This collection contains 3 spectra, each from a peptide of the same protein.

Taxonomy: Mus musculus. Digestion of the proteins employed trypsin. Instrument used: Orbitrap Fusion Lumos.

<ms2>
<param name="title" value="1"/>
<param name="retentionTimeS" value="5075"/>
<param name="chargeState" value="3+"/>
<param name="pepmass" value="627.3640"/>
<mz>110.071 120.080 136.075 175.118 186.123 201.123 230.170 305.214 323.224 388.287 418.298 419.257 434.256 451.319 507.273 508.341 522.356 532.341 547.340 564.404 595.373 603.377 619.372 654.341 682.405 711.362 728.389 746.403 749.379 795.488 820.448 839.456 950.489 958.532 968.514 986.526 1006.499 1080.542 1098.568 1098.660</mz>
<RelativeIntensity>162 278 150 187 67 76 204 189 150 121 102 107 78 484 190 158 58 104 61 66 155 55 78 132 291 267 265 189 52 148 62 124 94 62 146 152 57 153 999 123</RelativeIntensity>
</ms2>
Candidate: SDFGK(+304.21)FVLSSGK(+304.21)
Match confidence: 99%
Other candidates: -
Fragment matches:
Imm-F	120.080
whole tag	305.214
y1	451.319
y2	508.341
y3	595.373
y4	682.405
y5	795.488
b5	839.456
a6	958.532
b6-18	968.514
b6	986.526

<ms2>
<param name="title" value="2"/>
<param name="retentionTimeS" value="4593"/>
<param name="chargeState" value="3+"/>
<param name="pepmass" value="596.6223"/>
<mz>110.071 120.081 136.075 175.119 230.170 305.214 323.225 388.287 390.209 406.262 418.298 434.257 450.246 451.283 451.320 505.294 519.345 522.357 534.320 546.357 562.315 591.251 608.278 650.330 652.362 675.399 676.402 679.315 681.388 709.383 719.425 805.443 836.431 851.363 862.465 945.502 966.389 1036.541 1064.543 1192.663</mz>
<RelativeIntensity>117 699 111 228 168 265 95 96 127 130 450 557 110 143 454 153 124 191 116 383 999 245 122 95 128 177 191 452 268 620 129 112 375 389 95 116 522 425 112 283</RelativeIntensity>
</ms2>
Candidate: (+304.21)-EQFLDGDAW(+31.99)TNR
Match confidence: 90%
Other candidates: -
Fragment matches:
Imm-F	120.081
y1	175.119
whole tag	305.214
y3	390.209
a1	406.262
b1	434.257
a2	534.320
b2	562.315
y4-17	591.251
y4	608.278
y5	679.315
a3	681.388
b3	709.383
b4-17	805.443
y7	851.363
y8	966.389

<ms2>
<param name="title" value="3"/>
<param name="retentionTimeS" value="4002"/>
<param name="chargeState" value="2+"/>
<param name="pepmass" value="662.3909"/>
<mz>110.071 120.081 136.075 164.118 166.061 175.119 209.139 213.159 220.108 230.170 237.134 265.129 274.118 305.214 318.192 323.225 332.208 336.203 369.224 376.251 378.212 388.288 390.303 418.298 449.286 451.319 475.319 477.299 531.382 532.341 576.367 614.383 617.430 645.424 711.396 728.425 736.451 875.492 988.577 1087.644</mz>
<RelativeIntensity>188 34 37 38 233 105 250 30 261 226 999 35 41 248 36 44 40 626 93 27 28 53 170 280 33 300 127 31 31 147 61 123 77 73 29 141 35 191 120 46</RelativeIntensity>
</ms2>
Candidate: VHVIFNYK(+304.21)
Match confidence: 99%
Other candidates: -
Fragment matches:
Imm-H	110.071
Imm-F	120.081
Imm-Y	136.075
a2	209.139
internal VI	213.159
b2	237.134
whole tag	305.214
b3-18	318.192
b3	336.203
b4	449.286
y1	451.319
y2	614.383
y3-17	711.396
y3	728.425
y4	875.492
y5	988.577
y6	1087.644

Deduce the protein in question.
Calreticulin (Calr, P14211).

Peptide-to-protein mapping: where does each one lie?
EQFLDGDAWTNR (25-36), SDFGKFVLSSGK (44-55), VHVIFNYK (144-151).

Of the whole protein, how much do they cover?
Coverage by residue: 32 of 416 (8%).